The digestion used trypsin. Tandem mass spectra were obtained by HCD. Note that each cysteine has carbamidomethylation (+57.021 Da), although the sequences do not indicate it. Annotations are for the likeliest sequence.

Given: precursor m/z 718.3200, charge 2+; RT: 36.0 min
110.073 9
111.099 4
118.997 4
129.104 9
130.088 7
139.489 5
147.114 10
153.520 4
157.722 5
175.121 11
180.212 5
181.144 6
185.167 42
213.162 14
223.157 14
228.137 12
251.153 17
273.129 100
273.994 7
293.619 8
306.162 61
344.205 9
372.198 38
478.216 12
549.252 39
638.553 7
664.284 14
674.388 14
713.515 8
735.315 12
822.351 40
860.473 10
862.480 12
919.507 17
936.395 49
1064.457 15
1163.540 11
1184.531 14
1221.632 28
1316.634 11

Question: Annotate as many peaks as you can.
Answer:
  273.129 b2
  306.162 y2
  936.395 y9
  822.351 y8
  549.252 y5
  372.198 b3
  1064.457 y10
  664.284 y6
  228.137 VQ internal
  478.216 y4
  735.315 y7
  175.121 y1
  344.205 a3

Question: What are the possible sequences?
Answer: {"[+42.0106]-MVVQNSADAGDMR": "99%"}

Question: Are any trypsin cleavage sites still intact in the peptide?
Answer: No.